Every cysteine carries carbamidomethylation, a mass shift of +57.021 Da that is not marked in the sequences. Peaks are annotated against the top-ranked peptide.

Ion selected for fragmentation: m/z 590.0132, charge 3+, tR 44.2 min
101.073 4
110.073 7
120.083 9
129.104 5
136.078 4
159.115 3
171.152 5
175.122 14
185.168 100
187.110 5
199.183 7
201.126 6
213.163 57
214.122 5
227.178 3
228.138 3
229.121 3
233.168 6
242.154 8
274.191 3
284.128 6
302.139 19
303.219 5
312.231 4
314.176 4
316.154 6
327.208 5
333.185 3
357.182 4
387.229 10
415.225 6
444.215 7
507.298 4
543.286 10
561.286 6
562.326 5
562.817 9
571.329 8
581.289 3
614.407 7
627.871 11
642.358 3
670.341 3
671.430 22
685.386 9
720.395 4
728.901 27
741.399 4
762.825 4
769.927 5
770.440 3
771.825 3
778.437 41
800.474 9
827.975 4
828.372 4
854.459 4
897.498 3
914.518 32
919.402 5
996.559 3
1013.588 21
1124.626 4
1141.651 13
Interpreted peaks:
- 175.122: y1 +R
- 303.219: y2 +K
- 614.407: y5 +PTL
- 671.430: y6 +G
- 800.474: y7 +E
- 914.518: y8 +N
- 1013.588: y9 +V
- 507.298: y9 2+
- 1141.651: y10 +Q
- 571.329: y10 2+
- 627.871: y11 2+ +I
- 685.386: y12 2+ +D
- 728.901: y13 2+ +S
- 778.437: y14 2+ +V
- 827.975: y15 2+ +V
- 213.163: b2 +LV
- 312.231: b3 +V
- 897.498: y8-NH3
- 996.559: y9-NH3
- 1124.626: y10-NH3
- 562.326: y10-H2O 2+
- 562.817: y10-NH3 2+
- 720.395: y13-NH3 2+
- 769.927: y14-NH3 2+
- 185.168: a2
- 159.115: internal VS-CO
- 187.110: internal VS
- 201.126: internal DI-CO
- 214.122: internal VN
- 228.138: internal QV
- 229.121: internal DI
- 242.154: internal IQ
- 284.128: internal EGP
- 302.139: internal VSD
- 316.154: internal SDI
- 357.182: internal DIQ
- 415.225: internal VSDI
- 444.215: internal SDIQ
- 101.073: imm. Q
Peptide candidates:
- LVVSDIQVNEGPTLKR - firm
PTMs: none
Calculated mass: 1766.9890 Da
Error: +16.2 ppm
Explained intensity: 81%
Bond coverage: 13 of 15
Protein's organism: Brochothrix thermosphacta
Neutral mass: 1767.018 Da
Stretches of unproven order: P12-L14

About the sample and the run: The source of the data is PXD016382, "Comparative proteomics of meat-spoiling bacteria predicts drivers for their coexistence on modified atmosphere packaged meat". Recorded for this sample: material: bacterial cells; medium: meat simulation medium; time: exponential growth phase. The protein sample was treated with trypsin for digestion. Precursors were fragmented using HCD; instrument: Q Exactive HF-X.